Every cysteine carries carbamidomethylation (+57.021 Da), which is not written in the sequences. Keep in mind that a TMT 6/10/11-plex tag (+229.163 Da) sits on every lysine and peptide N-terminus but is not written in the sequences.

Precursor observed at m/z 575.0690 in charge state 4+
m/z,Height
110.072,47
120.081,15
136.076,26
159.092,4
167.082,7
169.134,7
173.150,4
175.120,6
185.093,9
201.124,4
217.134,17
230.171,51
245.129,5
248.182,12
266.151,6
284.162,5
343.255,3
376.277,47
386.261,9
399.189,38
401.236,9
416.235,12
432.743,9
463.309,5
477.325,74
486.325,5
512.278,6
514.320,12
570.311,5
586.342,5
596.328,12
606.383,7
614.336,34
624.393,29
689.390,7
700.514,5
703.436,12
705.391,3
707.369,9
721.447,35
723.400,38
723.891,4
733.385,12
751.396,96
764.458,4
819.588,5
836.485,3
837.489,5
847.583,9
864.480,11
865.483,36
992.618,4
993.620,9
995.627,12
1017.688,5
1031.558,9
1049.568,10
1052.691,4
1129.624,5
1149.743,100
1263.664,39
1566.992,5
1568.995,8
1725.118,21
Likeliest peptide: DAPTHLPSVDLSNPFTK
Reliability: 0.99
Modifications: only the fixed ones; Formula: C98[13C]8H167N23[15N]2O31; Bond coverage: 8 of 16; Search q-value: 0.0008; Taxon: Homo sapiens; Precursor neutral mass: 2296.247 Da
Annotated peaks:
751.396,b5
477.325,y2
230.171,cleaved tag
376.277,y1
110.072,imm(H)
399.189,PSVD internal
723.400,a5
721.447,y4
614.336,b4
624.393,y3
217.134,PF-CO internal
120.081,imm(F)
416.235,b2
703.436,y4-H2O
733.385,b5-H2O
596.328,b4-H2O
864.480,b6
185.093,PS internal
432.743,b6^2+
606.383,y3-H2O
167.082,PS-H2O internal
266.151,PSV-H2O internal
1129.624,b9-H2O
245.129,PF internal
586.342,a4
284.162,PSV internal
201.124,LS internal
836.485,a6

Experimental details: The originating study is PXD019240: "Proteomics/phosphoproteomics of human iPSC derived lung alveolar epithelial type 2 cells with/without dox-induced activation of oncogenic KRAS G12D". Organism(s): Homo sapiens. Recorded for this sample: strain: iPSC line with NKX2-1 GFP and SFTPC tdTomato reporters; material: iPSC-derived alveolar epithelial type 2 cells; genotype: doxycycline-inducible KRAS G12D in AAVS1; extract: whole proteome; tmt mix: doxycycline vs vehicle. Digestion enzyme: trypsin. Instrument: Q Exactive HF-X. Peaks come from MaxQuant's processed lists, in which most multiply charged fragments are given as 1+.